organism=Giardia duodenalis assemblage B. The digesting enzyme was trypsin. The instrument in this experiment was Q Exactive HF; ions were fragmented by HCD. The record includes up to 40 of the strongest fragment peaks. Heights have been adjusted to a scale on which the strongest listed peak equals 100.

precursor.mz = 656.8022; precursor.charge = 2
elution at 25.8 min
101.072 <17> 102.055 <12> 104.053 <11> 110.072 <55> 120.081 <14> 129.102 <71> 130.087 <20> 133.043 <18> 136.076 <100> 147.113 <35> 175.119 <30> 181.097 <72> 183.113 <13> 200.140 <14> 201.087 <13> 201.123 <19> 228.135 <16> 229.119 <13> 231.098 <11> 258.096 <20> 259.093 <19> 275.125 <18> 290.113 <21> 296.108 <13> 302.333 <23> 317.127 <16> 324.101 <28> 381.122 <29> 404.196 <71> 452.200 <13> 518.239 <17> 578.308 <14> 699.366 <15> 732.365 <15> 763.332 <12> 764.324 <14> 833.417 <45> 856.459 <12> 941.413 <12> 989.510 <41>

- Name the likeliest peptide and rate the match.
  YC(cam)GVTTLNPC(cam)K
P(correct): 0.99
Competing matches: none

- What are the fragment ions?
  129.102,y(1)-H2O
130.087,y(1)-NH3
133.043,Imm-C(cam)
136.076,Imm-Y
147.113,y(1)
183.113,internal VT-H2O
200.140,internal LN-CO
201.123,internal VT
228.135,internal LN
290.113,y(2)-NH3
296.108,a(2)
317.127,internal C(cam)GV
324.101,b(2)
381.122,b(3)
404.196,y(3)
518.239,y(4)
732.365,y(6)
833.417,y(7)
989.510,y(9)